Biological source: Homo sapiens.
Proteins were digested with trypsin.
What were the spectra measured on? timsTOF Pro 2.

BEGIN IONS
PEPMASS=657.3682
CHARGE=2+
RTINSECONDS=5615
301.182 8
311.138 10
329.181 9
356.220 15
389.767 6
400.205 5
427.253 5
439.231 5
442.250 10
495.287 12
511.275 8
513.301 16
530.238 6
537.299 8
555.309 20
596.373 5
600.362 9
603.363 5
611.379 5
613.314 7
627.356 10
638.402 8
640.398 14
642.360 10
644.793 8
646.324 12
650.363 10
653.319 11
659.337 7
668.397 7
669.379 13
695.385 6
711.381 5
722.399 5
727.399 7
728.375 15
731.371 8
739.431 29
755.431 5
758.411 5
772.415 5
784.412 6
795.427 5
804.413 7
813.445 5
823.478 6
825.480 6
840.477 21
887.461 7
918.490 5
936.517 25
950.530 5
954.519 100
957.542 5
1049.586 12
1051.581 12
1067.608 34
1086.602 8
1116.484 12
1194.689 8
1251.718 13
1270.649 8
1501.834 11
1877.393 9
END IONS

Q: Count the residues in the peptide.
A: It has 13 residues.

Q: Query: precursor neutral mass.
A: It comes to 1312.722 Da, via (m/z − 1.00728) × 2.

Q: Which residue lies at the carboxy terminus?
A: It is aspartate (D).

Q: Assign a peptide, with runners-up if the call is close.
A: LLEAQIATGGIID (confidence 0.99)

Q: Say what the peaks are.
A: 954.519 b10; 1067.608 b11; 739.431 b7; 936.517 b10-H2O; 840.477 b8; 555.309 b5; 356.220 b3; 640.398 a6; 1049.586 b11-H2O; 329.181 int(TGGI); 537.299 b5-H2O; 668.397 b6; 427.253 b4; 722.399 b7-NH3

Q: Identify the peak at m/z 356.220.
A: At m/z 356.220: b3, corresponding to the first 3 residues (LLE), charge 1+.

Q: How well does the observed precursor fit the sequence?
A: The expected m/z is 657.3692, making the error -1.5 ppm.

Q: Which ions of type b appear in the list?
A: b3, b4, b5, b6, b7, b8, b10 and b11.